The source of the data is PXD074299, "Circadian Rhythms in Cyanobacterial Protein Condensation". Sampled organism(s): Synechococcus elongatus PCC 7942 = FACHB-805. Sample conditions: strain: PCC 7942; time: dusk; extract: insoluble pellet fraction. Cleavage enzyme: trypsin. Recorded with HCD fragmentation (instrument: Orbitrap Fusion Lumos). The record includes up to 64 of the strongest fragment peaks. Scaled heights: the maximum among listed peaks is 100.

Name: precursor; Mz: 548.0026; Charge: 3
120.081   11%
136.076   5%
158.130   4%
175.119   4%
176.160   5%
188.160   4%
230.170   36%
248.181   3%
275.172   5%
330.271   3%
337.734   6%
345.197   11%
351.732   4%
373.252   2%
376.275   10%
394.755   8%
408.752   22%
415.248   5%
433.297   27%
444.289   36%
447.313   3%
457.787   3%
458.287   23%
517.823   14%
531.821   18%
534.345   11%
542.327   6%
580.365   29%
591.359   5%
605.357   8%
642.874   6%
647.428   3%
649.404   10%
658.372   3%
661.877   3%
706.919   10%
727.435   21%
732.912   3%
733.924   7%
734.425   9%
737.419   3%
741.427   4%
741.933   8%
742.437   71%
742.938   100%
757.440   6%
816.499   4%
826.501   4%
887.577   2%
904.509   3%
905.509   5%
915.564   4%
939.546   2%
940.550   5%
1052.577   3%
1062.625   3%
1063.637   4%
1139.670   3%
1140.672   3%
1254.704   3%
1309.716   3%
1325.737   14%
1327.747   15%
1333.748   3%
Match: [+229.1629]-DK[+229.1629]NVFFGK[+229.1629]
P(correct): 0.99
Taxon: Synechococcus elongatus; Measured neutral mass: 1640.986 Da
Peak labels: 376.275 -> y1, 433.297 -> y2, 580.365 -> y3, 727.435 -> y4, 826.501 -> y5, 940.550 -> y6, 649.404 -> y7^2+, 345.197 -> b1, 351.732 -> b2^2+, 816.499 -> b3, 408.752 -> b3^2+, 915.564 -> b4, 458.287 -> b4^2+, 1062.625 -> b5, 531.821 -> b5^2+, 605.357 -> b6^2+, 887.577 -> a4, 542.327 -> prec-17^3+, 120.081 -> F immonium, 230.170 -> whole tag